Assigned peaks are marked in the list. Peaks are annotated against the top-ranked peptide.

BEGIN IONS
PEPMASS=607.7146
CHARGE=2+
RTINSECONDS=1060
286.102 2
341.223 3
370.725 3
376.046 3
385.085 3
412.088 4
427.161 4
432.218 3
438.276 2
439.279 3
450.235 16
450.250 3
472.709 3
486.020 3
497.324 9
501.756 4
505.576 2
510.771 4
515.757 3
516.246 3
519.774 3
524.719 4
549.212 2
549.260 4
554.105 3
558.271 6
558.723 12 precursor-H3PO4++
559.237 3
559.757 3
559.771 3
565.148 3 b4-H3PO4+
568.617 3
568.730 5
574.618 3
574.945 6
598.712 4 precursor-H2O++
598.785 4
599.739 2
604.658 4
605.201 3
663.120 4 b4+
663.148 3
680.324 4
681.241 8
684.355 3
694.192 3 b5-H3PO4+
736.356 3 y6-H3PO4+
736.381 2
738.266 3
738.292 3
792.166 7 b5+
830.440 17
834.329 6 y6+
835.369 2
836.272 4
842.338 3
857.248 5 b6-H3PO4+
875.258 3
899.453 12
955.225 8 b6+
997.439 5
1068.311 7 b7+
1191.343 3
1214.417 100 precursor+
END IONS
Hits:
  Y(ph)HS(ph)DEYIK [99%]
Mods: phosphorylation on Y1 and phosphorylation on S3
Bond coverage: 5 of 7
Source protein: Histone deacetylase 2 (HDAC2, Q92769)
Residues: 68-75
Organism: Homo sapiens
Neutral mass: 1213.415 Da

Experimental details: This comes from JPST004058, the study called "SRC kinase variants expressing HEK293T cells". This sample is of Homo sapiens origin. Protease used: trypsin.